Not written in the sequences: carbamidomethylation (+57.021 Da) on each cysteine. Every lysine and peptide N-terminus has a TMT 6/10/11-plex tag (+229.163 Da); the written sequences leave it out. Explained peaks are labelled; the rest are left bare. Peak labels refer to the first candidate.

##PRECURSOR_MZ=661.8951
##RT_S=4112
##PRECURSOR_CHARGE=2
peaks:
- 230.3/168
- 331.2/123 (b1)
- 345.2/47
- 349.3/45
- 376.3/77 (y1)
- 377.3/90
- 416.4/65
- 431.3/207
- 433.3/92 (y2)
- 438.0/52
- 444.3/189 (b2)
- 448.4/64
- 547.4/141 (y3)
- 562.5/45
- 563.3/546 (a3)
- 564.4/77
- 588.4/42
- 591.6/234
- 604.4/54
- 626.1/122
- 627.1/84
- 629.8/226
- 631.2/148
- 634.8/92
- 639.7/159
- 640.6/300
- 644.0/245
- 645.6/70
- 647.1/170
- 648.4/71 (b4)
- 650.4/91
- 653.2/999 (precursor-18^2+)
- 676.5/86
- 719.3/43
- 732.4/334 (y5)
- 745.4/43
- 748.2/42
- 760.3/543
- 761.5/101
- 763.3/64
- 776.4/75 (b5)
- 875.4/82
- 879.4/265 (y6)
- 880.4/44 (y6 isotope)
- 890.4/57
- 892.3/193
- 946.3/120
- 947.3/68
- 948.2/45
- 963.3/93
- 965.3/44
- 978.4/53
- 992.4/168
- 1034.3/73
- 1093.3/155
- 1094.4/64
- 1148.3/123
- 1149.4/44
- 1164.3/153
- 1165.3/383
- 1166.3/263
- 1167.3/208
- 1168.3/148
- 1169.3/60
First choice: TLFGQNGK
Match probability: 99%
Elemental formula: C54[13C]8H101N13[15N]2O16
Theoretical neutral mass: 1321.7760 Da
Explained intensity: 32%
Cleavages seen: 7 of 7
Protein's organism: Homo sapiens
Neutral mass: 1321.776 Da
Residues whose order the peaks leave open: none

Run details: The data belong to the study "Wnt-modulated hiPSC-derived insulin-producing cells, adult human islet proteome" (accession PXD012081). The sample derives from Homo sapiens. Conditions of this sample: run type: fraction series; material: hiPSC-derived pancreatic endocrine cells and adult pancreatic islets (mixed in TMT pool); extract: basic pH reversed-phase peptide fraction. The peptides come from proteins digested with trypsin. Run on Orbitrap Fusion, fragmented with CID. Expect fragment mass errors of up to 0.5 m/z.